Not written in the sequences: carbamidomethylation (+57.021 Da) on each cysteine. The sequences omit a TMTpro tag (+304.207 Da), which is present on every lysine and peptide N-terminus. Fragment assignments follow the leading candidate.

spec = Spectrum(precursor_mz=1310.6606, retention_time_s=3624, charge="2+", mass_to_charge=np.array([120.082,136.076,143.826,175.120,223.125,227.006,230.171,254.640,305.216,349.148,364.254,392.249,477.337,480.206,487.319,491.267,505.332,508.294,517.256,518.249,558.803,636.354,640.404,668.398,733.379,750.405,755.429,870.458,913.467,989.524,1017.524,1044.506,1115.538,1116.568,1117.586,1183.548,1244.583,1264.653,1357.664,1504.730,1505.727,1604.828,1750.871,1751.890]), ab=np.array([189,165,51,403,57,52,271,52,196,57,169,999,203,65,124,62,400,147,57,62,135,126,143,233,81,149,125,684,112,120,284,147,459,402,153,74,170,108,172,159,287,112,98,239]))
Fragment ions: 175.120 [y1], 508.294 [y4], 636.354 [y5], 913.467 [y7], 1044.506 [y8], 1115.538 [y9], 1244.583 [y10], 1357.664 [y11], 1504.730 [y12], 1750.871 [y14], 392.249 [b1], 505.332 [b2], 668.398 [b3], 755.429 [b4], 870.458 [b5], 1017.524 [b6], 491.267 [y4-NH3], 487.319 [b2-H2O], 364.254 [a1], 477.337 [a2], 640.404 [a3], 120.082 [imm. F], 136.076 [imm. Y], 305.216 [tag ion], 1505.727 [y12 13C]
Best candidate: SIYSDFVFLEAMYNQGYIR
P(correct): 99%
Mods: only the fixed ones | Monoisotopic mass: 2619.3004 Da | Precursor error: +2.4 ppm | Intensity explained: 73% | Bonds covered: 15 of 18 | Taxon: Mus musculus | Observed mass: 2619.307 Da | Order not shown by the fragments: Y13-N14, G16-I18

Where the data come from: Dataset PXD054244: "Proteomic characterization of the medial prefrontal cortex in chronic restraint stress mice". Species of origin: Mus musculus. Sample details: material: medial prefrontal cortex. Protease for the digest: trypsin. Run on Orbitrap Fusion Lumos.